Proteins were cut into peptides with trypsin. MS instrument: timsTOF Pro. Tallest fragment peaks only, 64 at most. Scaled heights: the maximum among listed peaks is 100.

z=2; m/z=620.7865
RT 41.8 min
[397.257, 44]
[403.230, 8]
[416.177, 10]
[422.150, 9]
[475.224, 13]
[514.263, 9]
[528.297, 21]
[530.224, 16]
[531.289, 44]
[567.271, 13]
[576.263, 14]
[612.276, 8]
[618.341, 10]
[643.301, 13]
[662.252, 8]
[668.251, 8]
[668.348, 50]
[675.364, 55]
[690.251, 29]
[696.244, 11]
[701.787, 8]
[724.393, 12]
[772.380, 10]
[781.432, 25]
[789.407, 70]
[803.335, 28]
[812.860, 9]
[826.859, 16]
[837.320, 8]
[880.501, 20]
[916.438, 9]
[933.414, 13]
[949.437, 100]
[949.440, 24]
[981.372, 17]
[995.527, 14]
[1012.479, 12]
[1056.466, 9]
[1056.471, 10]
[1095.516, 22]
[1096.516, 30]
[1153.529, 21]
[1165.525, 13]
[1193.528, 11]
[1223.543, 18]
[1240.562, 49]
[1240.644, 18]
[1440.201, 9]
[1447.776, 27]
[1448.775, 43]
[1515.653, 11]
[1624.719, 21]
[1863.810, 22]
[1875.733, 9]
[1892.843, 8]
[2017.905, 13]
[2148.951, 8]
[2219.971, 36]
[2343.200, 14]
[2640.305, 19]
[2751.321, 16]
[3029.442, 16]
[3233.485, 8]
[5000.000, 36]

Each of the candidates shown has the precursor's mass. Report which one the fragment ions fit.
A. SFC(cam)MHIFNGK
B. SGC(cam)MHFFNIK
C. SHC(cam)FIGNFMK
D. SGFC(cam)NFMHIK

Answer: D (SGFC(cam)NFMHIK).

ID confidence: firm
Labelled peaks: y3 (397.257), int FMH (416.177), int FC(cam)N (422.150), y7(2+) (475.224), y4 (528.297), precursor-NH3(2+) (612.276), y5 (675.364), b6-NH3 (696.244), y6-NH3 (772.380), y6 (789.407), y7 (949.437), b8 (981.372), y8 (1096.516), y9 (1153.529), precursor (1240.562)